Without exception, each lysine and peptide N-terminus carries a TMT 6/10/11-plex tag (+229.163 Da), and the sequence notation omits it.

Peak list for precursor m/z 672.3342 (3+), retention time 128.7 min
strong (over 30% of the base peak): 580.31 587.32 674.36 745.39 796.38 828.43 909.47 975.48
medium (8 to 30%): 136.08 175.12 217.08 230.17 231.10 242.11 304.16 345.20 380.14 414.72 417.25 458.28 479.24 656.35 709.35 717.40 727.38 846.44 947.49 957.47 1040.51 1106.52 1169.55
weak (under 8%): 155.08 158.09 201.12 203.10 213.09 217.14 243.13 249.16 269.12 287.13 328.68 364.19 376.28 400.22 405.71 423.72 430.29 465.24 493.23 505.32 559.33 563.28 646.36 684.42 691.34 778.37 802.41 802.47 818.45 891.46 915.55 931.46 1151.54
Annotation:
- 175.12: y(1) +R
- 304.16: y(2) +E
- 417.25: y(3) +L
- 580.31: y(4) +Y
- 709.35: y(5) +E
- 796.38: y(6) +S
- 909.47: y(7) +L
- 1040.51: y(8) +M
- 1169.55: y(9) +E
- 345.20: b(1) +D
- 458.28: b(2) +L
- 587.32: b(3) +E
- 674.36: b(4) +S
- 745.39: b(5) +A
- 846.44: b(6) +T
- 975.48: b(7) +E
- 1106.52: b(8) +M
- 158.09: y(1)-17
- 287.13: y(2)-17
- 400.22: y(3)-17
- 563.28: y(4)-17
- 691.34: y(5)-18
- 778.37: y(6)-18
- 891.46: y(7)-18
- 1151.54: y(9)-18
- 656.35: b(4)-18
- 727.38: b(5)-18
- 828.43: b(6)-18
- 957.47: b(7)-18
- 430.29: a(2)
- 559.33: a(3)
- 646.36: a(4)
- 717.40: a(5)
- 818.45: a(6)
- 947.49: a(7)
- 201.12: LS internal
- 203.10: TE-28 internal
- 213.09: TE-18 internal
- 217.08: ES internal
- 231.10: TE internal
- 243.13: LE internal
- 380.14: SEY internal
- 493.23: LSEY internal
- 136.08: Imm-Y
- 230.17: cleaved tag
What it could be: {"DLESATEMLSEYLER": "99%"}
Explained intensity: 87%
Residues whose order the peaks leave open: none

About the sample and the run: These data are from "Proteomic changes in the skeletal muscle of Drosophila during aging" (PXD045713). Biological source: Drosophila melanogaster. Experimental condition: run type: fraction series; strain: w1118; material: thorax (skeletal muscle), male; mixed conditions: age 1 week and 8 weeks; fraction: 15. The protein sample was treated with trypsin for digestion. Instrument used: Orbitrap Fusion. Fragmentation used: HCD.